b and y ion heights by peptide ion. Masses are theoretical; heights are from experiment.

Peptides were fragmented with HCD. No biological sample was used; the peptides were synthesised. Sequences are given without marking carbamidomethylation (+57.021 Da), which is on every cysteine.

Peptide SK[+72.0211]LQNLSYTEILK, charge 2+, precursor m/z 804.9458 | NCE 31
147.113 13 y1
260.197 15 y2
288.155 100 b2
373.281 9 y3
401.239 37 b3
502.324 6 y4
529.298 4 b4
603.371 11 y5
643.341 2 b5
661.372 2 y11 2+
675.351 1 b11 2+
756.425 5 b6
766.435 8 y6
843.457 2 b7
853.467 28 y7
966.551 13 y8
1006.520 1 b8
1080.594 22 y9
1107.568 1 b9
1208.652 19 y10
1236.611 1 b10
1321.736 28 y11

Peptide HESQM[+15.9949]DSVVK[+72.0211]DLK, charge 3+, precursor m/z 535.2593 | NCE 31
134.058 2 b2 2+
147.113 46 y1
241.603 13 b4 2+
260.197 51 y2
267.109 16 b2
315.121 16 b5 2+
354.141 6 b3
372.634 18 b6 2+
375.224 22 y3
482.199 76 b4
575.340 61 y4
629.235 20 b5
674.408 100 y5
744.262 13 b6
773.477 42 y6
831.294 13 b7
860.509 15 y7
975.536 6 y8

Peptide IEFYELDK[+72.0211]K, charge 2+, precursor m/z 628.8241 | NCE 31
147.113 7 y1
243.134 100 b2
347.229 68 y2
390.202 18 b3
462.256 34 y3
553.266 5 b4
572.282 1 y8 2+
575.340 36 y4
682.308 2 b5
704.383 45 y5
867.446 41 y6
1014.514 73 y7
1110.535 1 b8
1143.557 33 y8

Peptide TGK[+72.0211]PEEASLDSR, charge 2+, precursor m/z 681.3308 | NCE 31
159.076 2 b2
175.119 14 y1
262.151 26 y2
359.193 53 b3
377.178 2 y3
453.712 1 y8 2+
456.245 1 b4
490.262 1 y4
502.238 18 y9 2+
577.294 4 y5
585.288 1 b5
594.275 1 b11 2+
602.296 8 y10 2+
630.807 1 y11 2+
648.331 7 y6
714.330 1 b6
777.374 10 y7
785.368 1 b7
872.400 1 b8
906.416 5 y8
1003.469 100 y9
1203.585 1 y10
1260.607 1 y11

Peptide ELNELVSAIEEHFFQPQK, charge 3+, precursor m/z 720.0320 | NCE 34
147.113 19 y1
243.134 35 b2
275.171 8 y2
357.177 50 b3
372.224 100 y3
466.243 9 y7 2+
486.219 9 b4
500.283 10 y4
530.764 3 y8 2+
595.285 10 y9 2+
599.304 2 b5
647.351 18 y5
651.828 17 y10 2+
687.346 14 y11 2+
698.372 3 b6
730.862 54 y12 2+
780.396 32 y13 2+
785.404 1 b7
794.420 28 y6
836.938 14 y14 2+
901.460 3 y15 2+
931.478 31 y7
958.481 4 y16 2+
1060.521 32 y8
1189.564 55 y9
1302.648 24 y10
1373.685 10 y11
1460.717 30 y12
1559.785 7 y13

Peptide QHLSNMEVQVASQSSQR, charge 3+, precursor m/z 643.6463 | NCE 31
175.119 100 y1
303.178 10 y2
379.209 3 b3
390.210 4 y3
420.687 2 b7 2+
466.241 12 b4
470.221 4 b8 2+
477.242 13 y4
580.284 1 b5
605.300 10 y5
692.332 62 y6
711.324 6 b6
763.369 69 y7
775.865 1 y14 2+
840.367 42 b7
862.438 47 y8
939.435 14 b8
990.496 23 y9
1067.494 13 b9
1237.599 4 b11

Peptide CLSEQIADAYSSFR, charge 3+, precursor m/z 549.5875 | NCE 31
175.119 100 y1
274.122 16 b2
322.187 1 y2
330.161 5 y5 2+
361.154 7 b3
409.219 25 y3
490.197 16 b4
496.251 52 y4
618.255 56 b5
659.315 37 y5
730.352 27 y6
731.339 12 b6
845.379 29 y7
916.416 23 y8
917.403 15 b8
988.440 1 b9
1029.500 1 y9

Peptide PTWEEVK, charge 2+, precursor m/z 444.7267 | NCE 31
147.113 80 y1
199.108 42 b2
246.181 41 y2
375.224 15 y3
385.187 6 b3
514.230 11 b4
643.272 22 b5
690.346 84 y5
742.341 6 b6
791.393 100 y6